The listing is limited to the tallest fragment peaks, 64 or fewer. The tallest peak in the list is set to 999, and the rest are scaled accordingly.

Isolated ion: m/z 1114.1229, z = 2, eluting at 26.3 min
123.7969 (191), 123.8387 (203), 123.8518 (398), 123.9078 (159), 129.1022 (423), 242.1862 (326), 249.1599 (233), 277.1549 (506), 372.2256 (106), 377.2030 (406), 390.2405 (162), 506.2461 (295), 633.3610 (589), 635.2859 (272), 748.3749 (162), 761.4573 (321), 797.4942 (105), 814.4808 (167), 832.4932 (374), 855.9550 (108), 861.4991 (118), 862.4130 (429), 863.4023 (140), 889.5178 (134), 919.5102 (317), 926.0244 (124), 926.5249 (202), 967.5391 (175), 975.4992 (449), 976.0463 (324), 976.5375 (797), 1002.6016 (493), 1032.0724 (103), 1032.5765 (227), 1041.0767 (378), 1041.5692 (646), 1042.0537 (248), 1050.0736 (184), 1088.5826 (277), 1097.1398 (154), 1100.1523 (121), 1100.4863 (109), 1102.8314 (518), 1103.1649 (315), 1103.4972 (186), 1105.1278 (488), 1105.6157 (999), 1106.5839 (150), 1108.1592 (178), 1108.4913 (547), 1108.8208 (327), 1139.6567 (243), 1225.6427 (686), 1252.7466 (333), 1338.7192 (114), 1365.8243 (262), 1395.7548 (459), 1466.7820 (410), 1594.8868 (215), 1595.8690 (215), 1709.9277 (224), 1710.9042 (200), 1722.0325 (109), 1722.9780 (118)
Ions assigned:
129.1022,y1-H2O
242.1862,int. LK
249.1599,a2
277.1549,b2
372.2256,b3-H2O
377.2030,y3
390.2405,b3
506.2461,y4
633.3610,b5
635.2859,y5
748.3749,y6
761.4573,b6
814.4808,b7-H2O
832.4932,b7
861.4991,b15(2+)
862.4130,y7
889.5178,b8
919.5102,y16(2+)
926.0244,b16(2+)
926.5249,b16(2+)+i
967.5391,b17-H2O(2+)
975.4992,y8
976.0463,y17(2+)
976.5375,b17(2+)
1002.6016,b9
1032.0724,b18-H2O(2+)
1032.5765,y18(2+)
1041.0767,b18(2+)
1041.5692,b18(2+)+i
1088.5826,y9
1105.1278,precursor-H2O(2+)
1105.6157,precursor-NH3(2+)
1139.6567,b10
1225.6427,y10
1252.7466,b11
1338.7192,y11
1365.8243,b12
1395.7548,y12
1466.7820,y13
1594.8868,y14
1709.9277,y15
Best candidate: YLLKDKAGIHIINLEETEK (firm, 99%)
PTMs: none | Bonds covered: 18 of 18 | From protein: Small ribosomal subunit protein uS2 (rpsB, B2UPX6) | Protein positions: 30-48 | Taxon: Akkermansia muciniphila | Observed mass: 2226.231 Da | Stretches of unproven order: none

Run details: The sample was sourced from Akkermansia muciniphila ATCC BAA-835. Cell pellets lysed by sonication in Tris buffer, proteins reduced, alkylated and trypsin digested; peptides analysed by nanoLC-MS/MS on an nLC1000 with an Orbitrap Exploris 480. The peptides come from proteins digested with trypsin. MS instrument: Orbitrap Exploris 480 | fragmentation: HCD.